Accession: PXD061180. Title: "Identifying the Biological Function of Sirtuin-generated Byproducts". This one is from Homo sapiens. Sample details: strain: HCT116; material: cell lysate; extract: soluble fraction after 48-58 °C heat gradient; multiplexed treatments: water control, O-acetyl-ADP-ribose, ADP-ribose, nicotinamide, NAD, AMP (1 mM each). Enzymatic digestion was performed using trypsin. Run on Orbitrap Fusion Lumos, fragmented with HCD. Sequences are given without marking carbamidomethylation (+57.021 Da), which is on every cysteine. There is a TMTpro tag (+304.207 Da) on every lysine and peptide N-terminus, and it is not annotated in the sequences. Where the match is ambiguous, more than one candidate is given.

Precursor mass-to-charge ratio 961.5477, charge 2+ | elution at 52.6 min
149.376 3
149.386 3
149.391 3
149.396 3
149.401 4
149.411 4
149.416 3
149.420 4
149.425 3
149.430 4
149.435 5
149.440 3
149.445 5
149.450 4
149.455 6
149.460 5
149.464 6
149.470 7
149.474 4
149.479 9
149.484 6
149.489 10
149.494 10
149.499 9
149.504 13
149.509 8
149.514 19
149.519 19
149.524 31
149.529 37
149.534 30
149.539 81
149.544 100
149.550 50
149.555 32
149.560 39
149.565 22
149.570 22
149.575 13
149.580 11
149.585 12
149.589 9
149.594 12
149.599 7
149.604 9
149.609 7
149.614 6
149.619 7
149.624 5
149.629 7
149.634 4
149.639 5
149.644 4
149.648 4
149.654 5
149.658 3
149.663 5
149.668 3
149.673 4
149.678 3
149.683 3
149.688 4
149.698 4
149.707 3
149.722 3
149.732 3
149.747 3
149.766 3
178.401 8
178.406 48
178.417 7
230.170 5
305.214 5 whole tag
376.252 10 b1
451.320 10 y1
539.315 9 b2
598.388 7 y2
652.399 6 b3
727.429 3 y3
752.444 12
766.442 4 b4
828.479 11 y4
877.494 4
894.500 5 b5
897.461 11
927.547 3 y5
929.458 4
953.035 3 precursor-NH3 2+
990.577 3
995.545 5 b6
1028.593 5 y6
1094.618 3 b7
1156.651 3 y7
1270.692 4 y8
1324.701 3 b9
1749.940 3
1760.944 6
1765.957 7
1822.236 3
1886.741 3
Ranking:
#1 AYLNQTVTEFK, probability 90%
Modifications: only the fixed ones; Formula: C76[13C]14H142N16[15N]4O25; Calculated monoisotopic mass: 1921.0806 Da; Intensity explained: 10%; Bond coverage: 10 of 10; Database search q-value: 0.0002; Protein: Ubiquitin carboxyl-terminal hydrolase 47 (USP47, Q96K76); Location: 736-746; Species: Homo sapiens; Measured neutral mass: 1921.081 Da